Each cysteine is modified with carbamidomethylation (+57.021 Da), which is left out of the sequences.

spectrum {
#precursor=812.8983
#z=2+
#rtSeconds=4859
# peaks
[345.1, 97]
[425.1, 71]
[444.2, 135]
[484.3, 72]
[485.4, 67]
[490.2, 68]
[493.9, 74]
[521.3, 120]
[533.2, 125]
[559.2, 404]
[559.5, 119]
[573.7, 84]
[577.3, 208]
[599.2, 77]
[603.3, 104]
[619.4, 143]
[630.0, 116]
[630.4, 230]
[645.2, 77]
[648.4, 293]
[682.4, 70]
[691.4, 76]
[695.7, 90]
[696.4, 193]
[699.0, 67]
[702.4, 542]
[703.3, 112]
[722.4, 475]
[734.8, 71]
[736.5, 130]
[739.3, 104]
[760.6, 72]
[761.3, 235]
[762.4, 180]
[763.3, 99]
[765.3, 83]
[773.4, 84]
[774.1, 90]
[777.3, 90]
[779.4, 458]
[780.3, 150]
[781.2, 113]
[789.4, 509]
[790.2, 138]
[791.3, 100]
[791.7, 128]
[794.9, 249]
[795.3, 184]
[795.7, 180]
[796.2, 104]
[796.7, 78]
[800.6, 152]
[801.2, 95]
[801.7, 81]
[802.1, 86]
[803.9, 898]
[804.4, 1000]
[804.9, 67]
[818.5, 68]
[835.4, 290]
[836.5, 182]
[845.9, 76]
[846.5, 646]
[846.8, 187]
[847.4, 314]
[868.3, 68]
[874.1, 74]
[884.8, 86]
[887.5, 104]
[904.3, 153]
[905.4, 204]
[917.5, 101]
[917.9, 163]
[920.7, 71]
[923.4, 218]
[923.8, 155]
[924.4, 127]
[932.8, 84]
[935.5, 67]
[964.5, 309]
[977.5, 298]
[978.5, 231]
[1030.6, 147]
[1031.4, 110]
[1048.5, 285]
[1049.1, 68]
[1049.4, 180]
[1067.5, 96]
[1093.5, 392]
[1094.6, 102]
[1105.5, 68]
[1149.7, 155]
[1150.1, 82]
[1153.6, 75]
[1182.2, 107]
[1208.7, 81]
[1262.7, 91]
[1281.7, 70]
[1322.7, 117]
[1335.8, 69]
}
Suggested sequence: AYQLTAMGSPTLTDR - almost certain, 99%
Precursor error: -6.5 ppm | Share of listed intensity explained: 36% | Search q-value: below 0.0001 | Taxon: Prymnesium parvum | Observed mass: 1623.782 Da
Matched peaks:
- 702.4: y6
- 789.4: y7
- 846.5: y8
- 977.5: y9
- 1048.5: y10
- 1149.7: y11
- 1262.7: y12
- 577.3: b5
- 648.4: b6
- 779.4: b7
- 923.4: b9
- 1335.8: b13
- 345.1: b3-H2O
- 630.4: b6-H2O
- 761.3: b7-H2O
- 818.5: b8-H2O
- 905.4: b9-H2O
- 804.4: prec-H2O++
- 703.3: y6 13C
- 780.3: b7 13C
- 978.5: y9 13C

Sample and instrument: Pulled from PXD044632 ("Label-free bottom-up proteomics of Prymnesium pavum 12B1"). Sample from Prymnesium parvum. Conditions of this sample: strain: 12B1; material: lyophilized cell pellet; extract: tryptic peptides (urea/SDS lysate). Enzyme: trypsin. The instrument was Orbitrap Fusion, and the fragmentation method was CID. Expect fragment mass errors of up to 0.5 m/z.